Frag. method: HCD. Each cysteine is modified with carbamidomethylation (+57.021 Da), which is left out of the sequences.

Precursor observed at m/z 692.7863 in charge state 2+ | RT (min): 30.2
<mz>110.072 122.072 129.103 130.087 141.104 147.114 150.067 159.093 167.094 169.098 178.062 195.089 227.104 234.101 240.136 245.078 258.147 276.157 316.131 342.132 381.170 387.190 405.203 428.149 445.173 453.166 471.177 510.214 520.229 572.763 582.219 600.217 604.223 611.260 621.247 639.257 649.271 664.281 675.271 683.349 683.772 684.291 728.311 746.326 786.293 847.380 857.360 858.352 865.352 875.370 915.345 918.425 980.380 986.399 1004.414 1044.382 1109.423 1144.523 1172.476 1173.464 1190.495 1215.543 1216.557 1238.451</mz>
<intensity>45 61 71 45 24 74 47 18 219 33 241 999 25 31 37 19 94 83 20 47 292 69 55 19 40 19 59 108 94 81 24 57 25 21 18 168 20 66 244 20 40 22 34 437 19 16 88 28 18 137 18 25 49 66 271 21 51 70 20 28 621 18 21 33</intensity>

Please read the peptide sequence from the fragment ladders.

The precursor m/z of 692.7863 at charge 2+ translates to a neutral mass of 1383.558 Da.

Beginning at water plus a proton (19.018), read the y ions from the C-terminus:
y1 147.114: +128.096 = K
y2 276.157: +129.043 = E
y3 405.203: +129.046 = E
y4 520.229: +115.026 = D
y5 649.271: +129.042 = E
y6 746.326: +97.055 = P
y7 875.370: +129.044 = E
y8 1004.414: +129.044 = E
y9 1190.495: +186.081 = W
Subtracting the last y ion from MH+: 194.07 = possibly G + H (order not shown)

b ions, from the N-terminus, starting at a proton (1.007):
b2 195.089: +194.082 = possibly G + H (order not shown)
b3 381.170: +186.081 = W
b4 510.214: +129.044 = E
b5 639.257: +129.043 = E
b7 865.352: +226.095 = possibly E + P (order not shown)
b8 980.380: +115.028 = D
b9 1109.423: +129.043 = E
From the final b ion to the full peptide (MH+, water subtracted): 257.13 = possibly A + W, or E + K, or R + T (order not shown)

Partial sequence: (194.082 Da)WEEPEDEEK.

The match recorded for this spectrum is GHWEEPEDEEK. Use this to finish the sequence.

The gap of 194.082 is GH, calculated 194.080.
The whole peptide comes to 1383.558 Da, against 1383.558 measured.

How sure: confident
Fragment annotation:
mz,ion
110.072,imm H
129.103,y1-18
130.087,y1-17
147.114,y1
159.093,imm W
167.094,a2
195.089,b2
227.104,EP internal
245.078,ED internal
258.147,y2-18
276.157,y2
316.131,y5-18^2
342.132,PED internal
381.170,b3
387.190,y3-18
405.203,y3
445.173,WEE internal
471.177,EPED internal
510.214,b4
520.229,y4
600.217,PEDEE internal
611.260,a5
621.247,b5-18
639.257,b5
649.271,y5
664.281,y10^2
728.311,y6-18
746.326,y6
857.360,y7-18
865.352,b7
875.370,y7
980.380,b8
986.399,y8-18
1004.414,y8
1109.423,b9
1172.476,y9-18
1173.464,y9-17
1190.495,y9